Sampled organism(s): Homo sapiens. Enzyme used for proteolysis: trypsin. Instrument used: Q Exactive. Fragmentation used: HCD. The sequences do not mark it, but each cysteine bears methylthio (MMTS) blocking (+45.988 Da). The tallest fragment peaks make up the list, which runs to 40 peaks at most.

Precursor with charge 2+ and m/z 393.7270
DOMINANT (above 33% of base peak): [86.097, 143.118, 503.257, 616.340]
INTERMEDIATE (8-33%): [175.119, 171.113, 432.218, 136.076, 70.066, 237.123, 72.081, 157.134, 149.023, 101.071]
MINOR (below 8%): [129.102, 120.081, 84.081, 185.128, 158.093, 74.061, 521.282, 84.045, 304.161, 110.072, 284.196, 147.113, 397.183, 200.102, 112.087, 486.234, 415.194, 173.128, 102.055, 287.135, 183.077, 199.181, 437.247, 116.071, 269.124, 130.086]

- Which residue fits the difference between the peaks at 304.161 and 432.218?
  They sit 128.057 apart, and that matches glutamine (Q) (residue mass 128.059).

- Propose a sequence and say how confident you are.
  GLLAQER, 99%

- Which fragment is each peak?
  84.05 imm E-H2O
86.10 imm L/I
101.07 imm Q
102.06 imm E
112.09 imm R-NH3
143.12 a2
157.13 internal-LA-CO
158.09 y1-NH3
171.11 b2
175.12 y1
185.13 internal-LA
200.10 internal-AQ
284.20 b3
287.14 y2-NH3
304.16 y2
415.19 y3-NH3
432.22 y3
486.23 y4-NH3
503.26 y4
616.34 y5